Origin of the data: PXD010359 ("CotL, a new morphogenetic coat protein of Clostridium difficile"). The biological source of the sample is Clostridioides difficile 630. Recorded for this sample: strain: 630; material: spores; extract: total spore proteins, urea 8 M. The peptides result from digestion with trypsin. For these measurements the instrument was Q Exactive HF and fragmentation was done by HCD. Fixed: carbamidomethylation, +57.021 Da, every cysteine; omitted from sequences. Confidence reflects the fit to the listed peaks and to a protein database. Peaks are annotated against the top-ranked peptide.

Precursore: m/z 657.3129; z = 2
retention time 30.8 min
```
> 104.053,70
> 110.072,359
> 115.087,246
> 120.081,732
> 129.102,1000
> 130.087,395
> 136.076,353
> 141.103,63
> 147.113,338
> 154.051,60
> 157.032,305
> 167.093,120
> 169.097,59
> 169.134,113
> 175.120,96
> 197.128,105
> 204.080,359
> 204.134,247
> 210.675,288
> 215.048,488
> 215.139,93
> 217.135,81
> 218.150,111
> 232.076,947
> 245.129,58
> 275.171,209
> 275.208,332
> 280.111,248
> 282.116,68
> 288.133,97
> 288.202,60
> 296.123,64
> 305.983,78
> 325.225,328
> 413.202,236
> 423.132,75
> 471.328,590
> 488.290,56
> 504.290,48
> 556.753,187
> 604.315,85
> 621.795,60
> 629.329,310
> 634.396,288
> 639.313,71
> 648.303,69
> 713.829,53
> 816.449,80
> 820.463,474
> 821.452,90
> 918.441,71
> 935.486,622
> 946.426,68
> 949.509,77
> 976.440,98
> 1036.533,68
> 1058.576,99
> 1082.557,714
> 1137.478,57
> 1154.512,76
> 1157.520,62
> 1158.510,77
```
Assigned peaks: 147.113 y1, 275.208 y2, 471.328 y4, 634.396 y5, 820.463 y7, 935.486 y8, 1082.557 y9, 621.795 y10^2, 232.076 b2, 129.102 y1-H2O, 130.087 y1-NH3, 204.080 a2, 648.303 precursor-H2O^2, 169.134 internal PV-CO, 197.128 internal PV, 325.225 internal PVK, 423.132 internal CFD, 488.290 internal YPVK, 120.081 immonium F, 136.076 immonium Y
ID: ACFDGEYPVKK (prob. 0.99)
Precursor mass error: -0.7 ppm; Explained intensity: 59%; Bonds covered: 8 of 10; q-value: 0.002; Taxon: Clostridioides difficile; Precursor neutral mass: 1312.611 Da; Stretches of unproven order: G5-E6, P8-V9